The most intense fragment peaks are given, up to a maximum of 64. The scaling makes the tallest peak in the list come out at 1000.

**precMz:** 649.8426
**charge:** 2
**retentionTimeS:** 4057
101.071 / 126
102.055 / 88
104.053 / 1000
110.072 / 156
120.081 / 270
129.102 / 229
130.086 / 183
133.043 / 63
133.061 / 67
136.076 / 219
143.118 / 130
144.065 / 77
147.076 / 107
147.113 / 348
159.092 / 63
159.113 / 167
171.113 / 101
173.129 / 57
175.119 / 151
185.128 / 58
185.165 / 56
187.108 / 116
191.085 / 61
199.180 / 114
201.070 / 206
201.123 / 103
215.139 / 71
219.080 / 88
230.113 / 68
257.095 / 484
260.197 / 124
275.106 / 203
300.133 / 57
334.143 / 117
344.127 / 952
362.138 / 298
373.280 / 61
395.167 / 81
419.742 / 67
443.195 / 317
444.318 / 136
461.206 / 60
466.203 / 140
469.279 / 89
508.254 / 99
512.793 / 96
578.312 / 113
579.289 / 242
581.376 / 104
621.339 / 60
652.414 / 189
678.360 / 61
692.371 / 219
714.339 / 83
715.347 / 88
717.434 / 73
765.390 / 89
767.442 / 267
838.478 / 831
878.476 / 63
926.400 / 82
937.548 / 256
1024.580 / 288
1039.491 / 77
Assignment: (+42.01)-TMSVADAHALIK, 99%
Modified residues: acetylation on the N-terminus | Chemical formula: C56H95N15O18S | Intensity explained: 74% | From protein: adenine phosphoribosyltransferase (GL50803_00112885, E2RTW6) | Protein positions: 2-13 | Residues the ladder does not order: none
Labelled peaks:
104.053	imm. M
110.072	imm. H
129.102	y(1)-H2O
130.086	y(1)-NH3
143.118	int VA-CO
144.065	b(1)
147.113	y(1)
159.113	int SV-CO
171.113	int VA
185.128	int AL
187.108	int SV
191.085	int MS-CO
201.070	int MS-H2O
219.080	int MS
257.095	b(2)-H2O
260.197	y(2)
275.106	b(2)
334.143	a(3)
344.127	b(3)-H2O
362.138	b(3)
373.280	y(3)
395.167	int ADAH
419.742	y(8)++
443.195	b(4)-H2O
444.318	y(4)
461.206	b(4)
469.279	y(9)++
512.793	y(10)++
578.312	y(11)++
581.376	y(5)
652.414	y(6)
767.442	y(7)
838.478	y(8)
926.400	b(9)
937.548	y(9)
1024.580	y(10)
1039.491	b(10)

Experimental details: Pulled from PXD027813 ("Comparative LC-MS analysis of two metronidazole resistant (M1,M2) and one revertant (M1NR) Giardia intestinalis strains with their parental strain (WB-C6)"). The origin of the sample is Giardia lamblia ATCC 50803. Conditions of this sample: material: trophozoite cells; medium: TYI-S-33; strain: WB-C6; genotype: parental, metronidazole sensitive. The peptides come from proteins digested with trypsin. Acquisition: HCD on Q Exactive Plus.